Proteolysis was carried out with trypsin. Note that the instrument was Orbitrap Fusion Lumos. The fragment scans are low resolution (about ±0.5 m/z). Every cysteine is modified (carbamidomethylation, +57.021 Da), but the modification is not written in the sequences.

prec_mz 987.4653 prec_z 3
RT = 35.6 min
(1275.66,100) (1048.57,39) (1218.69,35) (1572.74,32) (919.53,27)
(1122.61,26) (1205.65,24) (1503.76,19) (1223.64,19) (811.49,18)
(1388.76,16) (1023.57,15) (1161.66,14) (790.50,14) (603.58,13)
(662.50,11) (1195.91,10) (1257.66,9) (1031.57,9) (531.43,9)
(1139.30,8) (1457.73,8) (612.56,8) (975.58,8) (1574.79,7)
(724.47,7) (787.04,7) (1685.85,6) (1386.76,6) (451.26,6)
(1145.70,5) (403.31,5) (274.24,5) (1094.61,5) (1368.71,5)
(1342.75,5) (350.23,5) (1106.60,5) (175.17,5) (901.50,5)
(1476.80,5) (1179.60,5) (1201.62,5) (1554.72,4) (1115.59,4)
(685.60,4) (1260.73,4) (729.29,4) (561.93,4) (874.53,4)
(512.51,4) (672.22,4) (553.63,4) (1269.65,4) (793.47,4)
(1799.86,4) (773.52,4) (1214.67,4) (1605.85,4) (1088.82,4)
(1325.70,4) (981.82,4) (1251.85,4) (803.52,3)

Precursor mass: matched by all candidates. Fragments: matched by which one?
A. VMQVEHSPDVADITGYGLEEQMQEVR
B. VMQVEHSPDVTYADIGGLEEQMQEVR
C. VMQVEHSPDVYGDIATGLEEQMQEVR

Candidate B: VMQVEHSPDVTYADIGGLEEQMQEVR.

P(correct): 0.99
Explained peaks:
y1	175.17
y2	274.24
y3	403.31
b9(2+)	512.51
y4	531.43
b10(2+)	561.93
b11-H2O(2+)	603.58
b11(2+)	612.56
y5	662.50
b6	724.47
b13(2+)	729.29
y6-NH3	773.52
b14(2+)	787.04
y6	790.50
b7-H2O	793.47
b7	811.49
y7-H2O	901.50
y7	919.53
b9	1023.57
y8-NH3	1031.57
y8	1048.57
a10	1094.61
b10	1122.61
y9	1161.66
y10-NH3	1201.62
b11-H2O	1205.65
y10	1218.69
b11	1223.64
y11-H2O	1257.66
y11	1275.66
b12-H2O	1368.71
b12	1386.76
y12	1388.76
b13	1457.73
y13	1503.76
b14-H2O	1554.72
b14	1572.74
y14	1574.79
b15	1685.85
b17	1799.86